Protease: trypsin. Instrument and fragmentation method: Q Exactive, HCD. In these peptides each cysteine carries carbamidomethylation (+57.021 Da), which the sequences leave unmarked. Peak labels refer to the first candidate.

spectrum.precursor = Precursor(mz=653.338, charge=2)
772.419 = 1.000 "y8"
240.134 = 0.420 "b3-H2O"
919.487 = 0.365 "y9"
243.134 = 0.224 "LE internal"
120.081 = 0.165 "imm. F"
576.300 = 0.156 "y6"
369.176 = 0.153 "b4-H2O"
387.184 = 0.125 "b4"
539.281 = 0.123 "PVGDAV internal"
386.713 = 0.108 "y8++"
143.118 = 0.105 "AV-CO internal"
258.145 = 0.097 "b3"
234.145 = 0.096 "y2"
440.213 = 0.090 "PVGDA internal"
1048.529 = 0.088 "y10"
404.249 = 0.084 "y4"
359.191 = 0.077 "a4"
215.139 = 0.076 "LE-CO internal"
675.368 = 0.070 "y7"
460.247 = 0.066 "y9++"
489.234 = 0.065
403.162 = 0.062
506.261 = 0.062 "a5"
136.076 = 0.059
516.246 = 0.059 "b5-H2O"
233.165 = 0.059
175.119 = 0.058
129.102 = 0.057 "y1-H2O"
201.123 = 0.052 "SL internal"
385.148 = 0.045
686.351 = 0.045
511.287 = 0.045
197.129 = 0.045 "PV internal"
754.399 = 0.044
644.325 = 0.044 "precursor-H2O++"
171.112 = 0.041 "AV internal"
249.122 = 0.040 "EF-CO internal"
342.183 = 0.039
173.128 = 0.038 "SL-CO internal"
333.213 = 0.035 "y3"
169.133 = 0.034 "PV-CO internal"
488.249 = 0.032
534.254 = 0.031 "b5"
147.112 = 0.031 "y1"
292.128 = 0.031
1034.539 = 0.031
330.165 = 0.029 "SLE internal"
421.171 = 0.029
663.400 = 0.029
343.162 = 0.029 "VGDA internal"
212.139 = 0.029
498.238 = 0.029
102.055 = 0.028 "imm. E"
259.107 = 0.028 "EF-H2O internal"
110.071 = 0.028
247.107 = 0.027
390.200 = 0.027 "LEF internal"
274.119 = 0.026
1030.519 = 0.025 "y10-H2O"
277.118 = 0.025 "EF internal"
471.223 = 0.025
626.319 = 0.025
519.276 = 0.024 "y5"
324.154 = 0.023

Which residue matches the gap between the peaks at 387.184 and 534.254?
The residue mass of phenylalanine (F) is 147.068, which matches the gap of 147.070.

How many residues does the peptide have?
It contains 13 residues.

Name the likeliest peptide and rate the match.
GSLEFPVGDAVSK
Conf.: very high, 99%